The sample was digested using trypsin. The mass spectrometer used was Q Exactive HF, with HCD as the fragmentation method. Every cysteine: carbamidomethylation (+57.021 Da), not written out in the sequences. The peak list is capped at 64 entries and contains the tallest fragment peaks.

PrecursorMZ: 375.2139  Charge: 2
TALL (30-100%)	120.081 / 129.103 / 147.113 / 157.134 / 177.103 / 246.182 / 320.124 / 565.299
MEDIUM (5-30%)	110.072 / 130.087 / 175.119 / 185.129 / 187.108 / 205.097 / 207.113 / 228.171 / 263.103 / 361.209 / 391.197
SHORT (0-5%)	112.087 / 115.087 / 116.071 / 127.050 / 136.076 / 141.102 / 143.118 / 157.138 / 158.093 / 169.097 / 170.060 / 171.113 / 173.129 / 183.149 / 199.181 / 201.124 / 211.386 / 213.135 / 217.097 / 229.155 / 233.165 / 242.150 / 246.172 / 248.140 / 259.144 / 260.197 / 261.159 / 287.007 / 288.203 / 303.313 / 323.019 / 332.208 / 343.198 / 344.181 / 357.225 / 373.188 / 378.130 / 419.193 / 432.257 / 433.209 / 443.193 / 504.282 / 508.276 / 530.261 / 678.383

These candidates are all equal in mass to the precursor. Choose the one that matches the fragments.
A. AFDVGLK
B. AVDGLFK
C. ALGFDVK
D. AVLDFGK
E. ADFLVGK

Choice C, ALGFDVK.

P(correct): 99%
Identified fragments:
* 120.08 = Imm-F
* 129.10 = y1-H2O
* 130.09 = y1-NH3
* 143.12 = LG-CO internal
* 147.11 = y1
* 157.13 = a2
* 171.11 = LG internal
* 177.10 = GF-CO internal
* 185.13 = b2
* 205.10 = GF internal
* 228.17 = y2-H2O
* 229.16 = y2-NH3
* 242.15 = b3
* 246.18 = y2
* 263.10 = FD internal
* 320.12 = GFD internal
* 343.20 = y3-H2O
* 344.18 = y3-NH3
* 361.21 = y3
* 419.19 = GFDV internal
* 433.21 = LGFD internal
* 508.28 = y4
* 565.30 = y5
* 678.38 = y6